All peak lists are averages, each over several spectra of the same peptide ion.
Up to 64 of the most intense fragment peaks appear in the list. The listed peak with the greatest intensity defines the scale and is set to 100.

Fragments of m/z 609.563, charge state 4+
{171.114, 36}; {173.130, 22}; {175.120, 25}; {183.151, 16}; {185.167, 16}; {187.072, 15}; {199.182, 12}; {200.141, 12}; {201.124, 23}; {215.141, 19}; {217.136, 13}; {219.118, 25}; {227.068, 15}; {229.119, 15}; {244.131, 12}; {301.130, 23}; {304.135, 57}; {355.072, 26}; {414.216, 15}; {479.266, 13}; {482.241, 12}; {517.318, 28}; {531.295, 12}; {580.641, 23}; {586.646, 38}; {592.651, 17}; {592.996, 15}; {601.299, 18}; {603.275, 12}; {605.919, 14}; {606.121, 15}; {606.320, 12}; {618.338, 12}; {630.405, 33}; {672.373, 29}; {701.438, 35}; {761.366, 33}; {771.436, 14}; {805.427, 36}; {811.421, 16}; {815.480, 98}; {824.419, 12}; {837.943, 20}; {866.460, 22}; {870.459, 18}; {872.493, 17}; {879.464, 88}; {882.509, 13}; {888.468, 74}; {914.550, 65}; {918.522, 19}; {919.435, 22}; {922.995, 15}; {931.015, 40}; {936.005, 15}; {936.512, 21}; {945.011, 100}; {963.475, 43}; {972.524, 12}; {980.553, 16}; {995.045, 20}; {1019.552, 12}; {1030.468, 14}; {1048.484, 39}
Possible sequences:
- EQHRPATPYERIPVTLVEDNA: toss-up
Fragment assignments: 187.072 y(2)-NH3, 592.651 b(15)^3, 592.996 b(15)^3 M+1, 761.366 y(7), 837.943 b(14)^2, 879.464 b(15)-H2O^2, 888.468 b(15)^2, 936.005 b(16)-H2O^2, 936.512 b(16)-H2O^2 M+1, 945.011 b(16)^2

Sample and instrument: The sample originates from Escherichia coli. MS2 fragmentation method: HCD.